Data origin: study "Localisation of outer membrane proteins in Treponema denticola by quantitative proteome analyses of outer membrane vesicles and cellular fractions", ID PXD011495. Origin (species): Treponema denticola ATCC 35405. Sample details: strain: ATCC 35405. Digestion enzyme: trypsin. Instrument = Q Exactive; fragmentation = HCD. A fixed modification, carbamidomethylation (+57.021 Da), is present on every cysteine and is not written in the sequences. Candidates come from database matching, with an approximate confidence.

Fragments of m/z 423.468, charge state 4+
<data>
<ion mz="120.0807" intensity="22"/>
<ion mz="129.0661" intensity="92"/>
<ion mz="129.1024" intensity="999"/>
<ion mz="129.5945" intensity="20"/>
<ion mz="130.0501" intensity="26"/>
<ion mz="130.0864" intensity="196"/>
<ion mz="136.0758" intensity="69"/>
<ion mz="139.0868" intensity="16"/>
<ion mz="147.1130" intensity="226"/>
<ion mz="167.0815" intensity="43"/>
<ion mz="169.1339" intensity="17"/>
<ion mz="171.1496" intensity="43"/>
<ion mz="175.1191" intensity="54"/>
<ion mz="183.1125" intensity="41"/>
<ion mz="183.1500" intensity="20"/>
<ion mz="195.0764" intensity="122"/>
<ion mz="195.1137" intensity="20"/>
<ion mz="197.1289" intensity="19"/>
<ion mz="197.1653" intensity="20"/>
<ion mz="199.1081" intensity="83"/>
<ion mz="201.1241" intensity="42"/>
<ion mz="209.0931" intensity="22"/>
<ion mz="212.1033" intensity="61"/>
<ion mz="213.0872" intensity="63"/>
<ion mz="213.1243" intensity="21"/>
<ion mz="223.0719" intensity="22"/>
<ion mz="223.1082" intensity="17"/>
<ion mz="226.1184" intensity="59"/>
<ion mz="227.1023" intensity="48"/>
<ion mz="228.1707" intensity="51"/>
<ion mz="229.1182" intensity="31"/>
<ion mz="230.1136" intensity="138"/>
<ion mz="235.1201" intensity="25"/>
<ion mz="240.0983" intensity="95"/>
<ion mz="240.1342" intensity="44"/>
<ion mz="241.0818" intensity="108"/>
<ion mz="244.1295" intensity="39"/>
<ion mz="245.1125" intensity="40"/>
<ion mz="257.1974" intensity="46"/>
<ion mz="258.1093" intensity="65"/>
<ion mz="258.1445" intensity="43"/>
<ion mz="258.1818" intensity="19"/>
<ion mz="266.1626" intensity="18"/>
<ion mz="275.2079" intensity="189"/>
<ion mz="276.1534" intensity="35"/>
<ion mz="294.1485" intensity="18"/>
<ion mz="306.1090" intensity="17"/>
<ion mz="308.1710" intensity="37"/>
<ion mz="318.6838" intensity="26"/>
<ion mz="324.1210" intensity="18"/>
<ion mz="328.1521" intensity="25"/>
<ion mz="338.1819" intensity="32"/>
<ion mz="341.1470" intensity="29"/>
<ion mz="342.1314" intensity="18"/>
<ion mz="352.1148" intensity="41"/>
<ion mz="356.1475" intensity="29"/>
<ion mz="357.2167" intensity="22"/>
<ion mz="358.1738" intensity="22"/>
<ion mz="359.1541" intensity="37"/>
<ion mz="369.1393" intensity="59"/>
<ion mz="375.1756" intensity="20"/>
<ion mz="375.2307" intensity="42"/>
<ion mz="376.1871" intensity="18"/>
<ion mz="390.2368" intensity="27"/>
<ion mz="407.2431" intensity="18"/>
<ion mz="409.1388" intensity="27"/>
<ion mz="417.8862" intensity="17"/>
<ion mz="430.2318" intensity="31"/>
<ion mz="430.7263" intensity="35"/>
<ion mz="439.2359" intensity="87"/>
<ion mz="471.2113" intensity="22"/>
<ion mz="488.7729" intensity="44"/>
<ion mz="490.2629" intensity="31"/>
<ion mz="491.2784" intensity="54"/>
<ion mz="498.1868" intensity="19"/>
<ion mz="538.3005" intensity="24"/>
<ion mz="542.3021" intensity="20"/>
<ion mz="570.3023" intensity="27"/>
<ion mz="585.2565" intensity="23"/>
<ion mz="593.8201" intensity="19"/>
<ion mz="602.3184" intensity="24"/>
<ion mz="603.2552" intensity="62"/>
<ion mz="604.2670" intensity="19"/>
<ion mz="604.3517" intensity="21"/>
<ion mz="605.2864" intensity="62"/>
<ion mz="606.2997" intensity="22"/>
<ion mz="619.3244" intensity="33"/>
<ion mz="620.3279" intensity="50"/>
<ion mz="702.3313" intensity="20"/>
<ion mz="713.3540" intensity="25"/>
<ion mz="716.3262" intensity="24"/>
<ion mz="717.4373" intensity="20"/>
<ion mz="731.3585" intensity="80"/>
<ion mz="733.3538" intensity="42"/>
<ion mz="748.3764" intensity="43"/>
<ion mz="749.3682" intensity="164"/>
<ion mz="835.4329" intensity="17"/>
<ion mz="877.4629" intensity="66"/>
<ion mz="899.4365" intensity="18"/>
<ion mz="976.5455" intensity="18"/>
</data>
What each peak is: y1 (147.1130) | y2 (275.2079) | y3 (390.2368) | y4 (491.2784) | y5 (620.3279) | y6 (749.3682) | y7 (877.4629) | y7^2 (439.2359) | y8 (976.5455) | y8^2 (488.7729) | y9^2 (538.3005) | b2 (230.1136) | b3 (359.1541) | y1-18 (129.1024) | y1-17 (130.0864) | y2-18 (257.1974) | y2-17 (258.1818) | y2-17^2 (129.5945) | y5-18 (602.3184) | y6-18 (731.3585) | y7-18^2 (430.2318) | y7-17^2 (430.7263) | y10-18^2 (593.8201) | b2-18 (212.1033) | b2-17 (213.0872) | b3-18 (341.1470) | b3-17 (342.1314)
Peptide candidates: {"TQEQEVVKEETDKK": 0.99}
Modifications: none
Formula: C70H119N19O29
Calculated mass: 1689.8421 Da
Bond coverage: 11 of 13
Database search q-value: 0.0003
From protein: OmpA family protein (TDE_1663, Q73M47)
Protein positions: 36-49
Species: Treponema denticola
Precursor neutral mass: 1689.843 Da